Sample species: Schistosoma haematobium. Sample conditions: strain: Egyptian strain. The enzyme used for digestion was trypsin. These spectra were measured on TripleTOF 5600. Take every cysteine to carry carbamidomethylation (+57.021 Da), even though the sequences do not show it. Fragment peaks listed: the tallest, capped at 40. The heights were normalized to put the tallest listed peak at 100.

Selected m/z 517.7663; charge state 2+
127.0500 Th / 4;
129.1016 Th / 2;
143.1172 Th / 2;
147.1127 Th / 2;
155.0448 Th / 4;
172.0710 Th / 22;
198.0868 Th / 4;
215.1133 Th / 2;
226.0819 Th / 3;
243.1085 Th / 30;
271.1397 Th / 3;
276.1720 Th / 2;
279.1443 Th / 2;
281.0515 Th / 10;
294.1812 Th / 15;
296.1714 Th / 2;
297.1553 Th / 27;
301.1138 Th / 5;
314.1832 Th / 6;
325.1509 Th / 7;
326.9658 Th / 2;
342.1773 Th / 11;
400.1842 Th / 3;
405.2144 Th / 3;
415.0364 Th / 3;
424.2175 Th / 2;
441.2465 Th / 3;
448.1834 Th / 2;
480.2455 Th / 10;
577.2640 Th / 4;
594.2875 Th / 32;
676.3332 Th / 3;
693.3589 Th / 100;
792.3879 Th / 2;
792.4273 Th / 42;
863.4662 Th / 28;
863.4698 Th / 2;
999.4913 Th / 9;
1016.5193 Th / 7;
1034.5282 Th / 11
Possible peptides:
#1 GNAVVNGEFK	99%
Chemical formula: C45H71N13O15
Precursor error: -1.2 ppm
Matched intensity: 82%
Backbone bonds with an ion: 7 of 9
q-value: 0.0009
Protein match: Thioredoxin peroxidase (PRDX1_6, A0A094ZDN2)
Residues: 14-23
Observed mass: 1033.518 Da
Stretches of unproven order: G1-N2, G7-E8
What each peak is:
129.10: y1-H2O
147.11: y1
155.04: b2-NH3
172.07: b2
215.11: a3
226.08: b3-NH3
243.11: b3
271.14: int. VNG
276.17: y2-H2O
294.18: y2
301.11: int. NGE
314.18: a4
325.15: b4-NH3
342.18: b4
400.18: int. VNGE
405.21: y3-H2O
424.22: b5-NH3
441.25: b5
448.18: int. NGEF
480.25: y4
577.26: y5-NH3
594.29: y5
676.33: y6-NH3
693.36: y6
792.43: y7
863.47: y8
1034.53: p